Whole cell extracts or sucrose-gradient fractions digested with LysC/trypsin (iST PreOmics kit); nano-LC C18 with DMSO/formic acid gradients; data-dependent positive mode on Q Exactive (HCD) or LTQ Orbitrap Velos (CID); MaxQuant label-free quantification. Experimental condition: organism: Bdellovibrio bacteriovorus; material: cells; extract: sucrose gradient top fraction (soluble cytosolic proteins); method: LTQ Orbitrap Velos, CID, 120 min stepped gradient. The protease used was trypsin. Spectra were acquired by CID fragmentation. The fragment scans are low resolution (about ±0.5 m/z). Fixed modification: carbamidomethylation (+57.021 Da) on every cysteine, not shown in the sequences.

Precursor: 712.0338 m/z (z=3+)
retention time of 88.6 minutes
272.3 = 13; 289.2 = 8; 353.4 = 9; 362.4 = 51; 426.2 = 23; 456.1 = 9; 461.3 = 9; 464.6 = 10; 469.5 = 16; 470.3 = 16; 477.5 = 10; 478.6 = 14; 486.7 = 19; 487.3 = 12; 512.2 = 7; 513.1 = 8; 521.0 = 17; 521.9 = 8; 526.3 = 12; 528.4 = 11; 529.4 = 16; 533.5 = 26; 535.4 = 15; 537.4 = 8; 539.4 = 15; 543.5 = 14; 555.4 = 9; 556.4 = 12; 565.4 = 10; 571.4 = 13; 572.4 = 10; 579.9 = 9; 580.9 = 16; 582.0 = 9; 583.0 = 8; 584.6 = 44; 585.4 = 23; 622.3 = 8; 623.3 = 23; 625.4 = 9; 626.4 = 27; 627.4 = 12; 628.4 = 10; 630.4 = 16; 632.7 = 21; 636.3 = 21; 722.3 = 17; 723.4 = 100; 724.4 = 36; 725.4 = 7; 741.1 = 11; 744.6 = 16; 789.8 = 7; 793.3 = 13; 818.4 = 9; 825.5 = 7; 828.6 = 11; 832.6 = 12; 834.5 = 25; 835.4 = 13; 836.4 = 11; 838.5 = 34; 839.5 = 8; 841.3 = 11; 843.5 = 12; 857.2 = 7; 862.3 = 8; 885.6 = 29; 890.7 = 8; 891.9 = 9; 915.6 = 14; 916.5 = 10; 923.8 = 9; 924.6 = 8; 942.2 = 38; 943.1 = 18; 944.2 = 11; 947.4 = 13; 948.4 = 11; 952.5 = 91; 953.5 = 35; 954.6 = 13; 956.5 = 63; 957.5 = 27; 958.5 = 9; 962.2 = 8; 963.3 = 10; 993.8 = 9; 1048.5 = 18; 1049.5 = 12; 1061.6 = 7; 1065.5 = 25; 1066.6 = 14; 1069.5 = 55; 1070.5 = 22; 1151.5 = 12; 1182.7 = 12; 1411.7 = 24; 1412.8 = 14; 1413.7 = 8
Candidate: IDRGEGSLGALINDPSIHNR
Assignment confidence: 90%
PTMs: none
Molecular formula: C89H148N30O31
Mass error: -6.1 ppm
Share of listed intensity explained: 44%
Bonds covered: 11 of 19
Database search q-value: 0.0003
From protein: ABC transporter substrate-binding protein (B9G79_02405, A0A1Z3N540)
Location: 224-243
Observed mass: 2133.080 Da
Peak labels:
289.2 y(2)
426.2 y(3)
539.4 y(4)
626.4 y(5)
723.4 y(6)
362.4 y(6)++
838.5 y(7)
952.5 y(8)
1065.5 y(9)
533.5 y(9)++
625.4 y(11)++
571.4 b(5)
956.5 b(10)
1069.5 b(11)
535.4 b(11)++
1182.7 b(12)
1411.7 b(14)
1048.5 y(9)-NH3
627.4 y(5) iso1
724.4 y(6) iso1
839.5 y(7) iso1
957.5 b(10) iso1
1049.5 y(9)-NH3 iso1
1066.6 y(9) iso1
1070.5 b(11) iso1
1412.8 b(14) iso1